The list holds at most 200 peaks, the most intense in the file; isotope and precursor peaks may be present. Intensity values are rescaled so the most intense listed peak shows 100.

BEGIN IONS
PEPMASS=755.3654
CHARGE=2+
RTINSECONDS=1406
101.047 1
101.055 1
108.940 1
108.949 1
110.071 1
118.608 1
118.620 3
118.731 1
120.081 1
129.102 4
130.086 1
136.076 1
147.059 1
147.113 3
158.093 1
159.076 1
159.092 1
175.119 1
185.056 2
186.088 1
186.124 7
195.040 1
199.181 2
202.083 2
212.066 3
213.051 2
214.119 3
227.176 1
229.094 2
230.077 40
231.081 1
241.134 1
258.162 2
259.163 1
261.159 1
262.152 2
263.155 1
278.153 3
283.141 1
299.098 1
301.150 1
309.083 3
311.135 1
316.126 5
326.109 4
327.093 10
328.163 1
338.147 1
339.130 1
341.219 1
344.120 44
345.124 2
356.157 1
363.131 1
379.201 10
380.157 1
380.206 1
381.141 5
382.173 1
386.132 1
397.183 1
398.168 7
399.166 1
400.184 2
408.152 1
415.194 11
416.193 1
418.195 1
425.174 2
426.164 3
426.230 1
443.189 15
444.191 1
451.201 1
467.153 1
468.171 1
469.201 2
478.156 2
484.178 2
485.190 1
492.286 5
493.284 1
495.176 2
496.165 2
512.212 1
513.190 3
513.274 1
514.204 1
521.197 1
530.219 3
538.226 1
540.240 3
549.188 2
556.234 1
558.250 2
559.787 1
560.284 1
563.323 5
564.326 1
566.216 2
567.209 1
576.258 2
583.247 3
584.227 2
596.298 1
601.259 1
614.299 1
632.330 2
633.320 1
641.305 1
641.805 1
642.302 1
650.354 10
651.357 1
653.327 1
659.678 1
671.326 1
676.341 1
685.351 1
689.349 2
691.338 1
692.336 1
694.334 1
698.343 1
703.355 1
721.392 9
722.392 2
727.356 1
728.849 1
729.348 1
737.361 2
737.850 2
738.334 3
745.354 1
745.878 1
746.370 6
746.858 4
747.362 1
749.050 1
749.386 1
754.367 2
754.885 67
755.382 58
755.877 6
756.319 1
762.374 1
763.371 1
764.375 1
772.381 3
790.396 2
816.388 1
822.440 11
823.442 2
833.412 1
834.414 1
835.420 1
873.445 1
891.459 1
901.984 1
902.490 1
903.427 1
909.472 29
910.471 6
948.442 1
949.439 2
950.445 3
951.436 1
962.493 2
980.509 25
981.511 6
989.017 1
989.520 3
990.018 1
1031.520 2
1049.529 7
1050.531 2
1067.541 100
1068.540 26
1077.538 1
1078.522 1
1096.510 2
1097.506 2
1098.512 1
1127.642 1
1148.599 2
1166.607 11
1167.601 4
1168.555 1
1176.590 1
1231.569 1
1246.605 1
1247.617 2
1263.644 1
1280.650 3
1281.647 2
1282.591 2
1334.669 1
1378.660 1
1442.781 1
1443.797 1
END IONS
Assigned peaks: y1 +K = 147.113, y2 +M = 278.153, y3 +T = 379.201, y4 +L = 492.286, y5 +A = 563.323, y6 +S = 650.354, y7 +A = 721.392, y8 +T = 822.440, y9 +S = 909.472, y10 +A = 980.509, y11 +S = 1067.541, y12 +V = 1166.607, y13 +N = 1280.650, b2 +DN = 230.077, b3 +N = 344.120, b4 +V = 443.189, b5 +S = 530.219, b6 +A = 601.259, y1-H2O = 129.102, y1-NH3 = 130.086, y9-H2O = 891.459, y10-H2O = 962.493, y11-H2O = 1049.529, y12-H2O = 1148.599, b2-H2O = 212.066, b2-NH3 = 213.051, b3-H2O = 326.109, b3-NH3 = 327.093, b4-H2O = 425.174, b4-NH3 = 426.164, b5-H2O = 512.212, b5-NH3 = 513.190, b6-H2O = 583.247, b6-NH3 = 584.227, a2 = 202.083, a3 = 316.126, a4 = 415.194, precursor-NH3²⁺ = 746.858, internal SA = 159.076, internal NV-CO = 186.124, internal NV = 214.119, internal NN = 229.094, internal NVS-H2O = 283.141, internal NVS = 301.150, internal NNV = 328.163, b2 13C = 231.081, b3 13C = 345.124, y3 13C = 380.206, a4 13C = 416.193, b4 13C = 444.191, y5 13C = 564.326, y6 13C = 651.357, y7 13C = 722.392, precursor-NH3²⁺ 13C = 747.362, y8 13C = 823.442, y9 13C = 910.471, y10 13C = 981.511, y11-H2O 13C = 1050.531, y11 13C = 1068.540, y12 13C = 1167.601, y13 13C = 1281.647
Rank 1: DNNVSASTASALTMK
How sure: 0.99
Close rivals: -
Modified residues: none | Monoisotopic mass: 1508.7141 Da | Explained intensity: 60% | From protein: Periplasmic chaperone PpiD (Celly_0796, F0RCF1) | Neutral mass: 1508.716 Da
Probable second peptide in the scan: LLNAFDAAGDTDRK (2+, m/z 753.88): b2 = 227.176, b3 = 341.219, y6 = 691.338, y7 = 762.374, y8 = 833.412, b9 = 873.445, y9 = 948.442

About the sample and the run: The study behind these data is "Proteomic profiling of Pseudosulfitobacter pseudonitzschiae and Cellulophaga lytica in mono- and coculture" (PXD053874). The study covers Cellulophaga lytica and Pseudosulfitobacter pseudonitzschiae. Recorded for this sample: material: cells from agar colonies; medium: RMAR agar (1.2% agar). Enzymatic digestion was performed using trypsin. The instrument in this experiment was Orbitrap Exploris 480; ions were fragmented by HCD.